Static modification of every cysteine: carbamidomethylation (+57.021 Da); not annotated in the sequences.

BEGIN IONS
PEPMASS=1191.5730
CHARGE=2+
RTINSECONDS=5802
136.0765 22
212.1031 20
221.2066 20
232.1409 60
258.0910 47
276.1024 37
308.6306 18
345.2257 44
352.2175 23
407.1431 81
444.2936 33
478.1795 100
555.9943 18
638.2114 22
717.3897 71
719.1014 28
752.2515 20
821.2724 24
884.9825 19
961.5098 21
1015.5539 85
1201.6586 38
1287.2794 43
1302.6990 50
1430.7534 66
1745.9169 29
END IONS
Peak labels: 232.1409 y2, 345.2257 y3, 444.2936 y4, 717.3897 y7, 1015.5539 y10, 1201.6586 y12, 1302.6990 y13, 1430.7534 y14, 276.1024 b2, 407.1431 b3, 478.1795 b4, 638.2114 b5, 752.2515 b7, 258.0910 b2-H2O, 821.2724 b8-H2O
Assignment: [Carbamyl]-TMMACGGSIQTSVNALSADVLGR
Confidence: 0.90
Error: +7.4 ppm
Matched intensity: 75%
Backbone bonds with an ion: 13 of 22
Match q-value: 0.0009
Source protein: T-complex protein 1 subunit eta (CCT7, Q99832)
Protein positions: 322-344
Precursor neutral mass: 2381.131 Da
Order not fixed by the main ion series: T1-M2, S8-I9, S12-V13, N14-L16, S17-D19, G22-R23

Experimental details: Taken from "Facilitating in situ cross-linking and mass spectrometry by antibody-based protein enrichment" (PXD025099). The sample material stems from Homo sapiens. Conditions of this sample: treatment: no cross-linker; extract: anti-CCT antibody immunoprecipitation. Digested with trypsin. The instrument was Q Exactive HF, and the fragmentation method was HCD.